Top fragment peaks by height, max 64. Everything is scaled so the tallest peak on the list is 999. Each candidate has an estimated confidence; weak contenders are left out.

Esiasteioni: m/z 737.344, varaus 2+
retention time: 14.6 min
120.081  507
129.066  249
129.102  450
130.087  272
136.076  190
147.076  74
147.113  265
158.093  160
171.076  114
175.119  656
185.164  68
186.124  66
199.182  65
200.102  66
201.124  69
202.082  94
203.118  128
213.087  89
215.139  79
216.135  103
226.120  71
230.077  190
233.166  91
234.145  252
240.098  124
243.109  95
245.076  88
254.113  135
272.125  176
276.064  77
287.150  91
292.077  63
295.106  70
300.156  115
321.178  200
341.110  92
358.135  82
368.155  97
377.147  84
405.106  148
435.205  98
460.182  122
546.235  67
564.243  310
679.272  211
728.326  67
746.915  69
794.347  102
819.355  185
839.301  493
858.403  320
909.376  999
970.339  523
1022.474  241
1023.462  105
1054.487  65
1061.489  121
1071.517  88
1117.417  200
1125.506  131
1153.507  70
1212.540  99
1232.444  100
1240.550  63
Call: FRTEMEDLMSSK
Assignment confidence: 99%
Lower-ranked matches: none
Mods: none; Formula: C61H100N16O22S2; Calculated monoisotopic mass: 1472.6640 Da; Matched intensity: 36%; Bond coverage: 6 of 11; Protein match: Myosin-9 (MYH9, P35579); Location: 1502-1513; Protein's organism: Homo sapiens
Matched peaks: imm. F (120.081), y1-H2O (129.102), y1-NH3 (130.087), y1 (147.113), y2-H2O (216.135), y2 (234.145), b2-NH3 (287.150), y3 (321.178), precursor-H2O++ (728.326), b6 (794.347), b7 (909.376), b8 (1022.474), a9 (1125.506), b9 (1153.507), a10 (1212.540), b10 (1240.550)

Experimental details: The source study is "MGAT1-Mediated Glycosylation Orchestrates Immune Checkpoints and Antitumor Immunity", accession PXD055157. Source species: Homo sapiens. Digestion protease: trypsin. Fragmentation by HCD; spectra measured on Q Exactive Plus.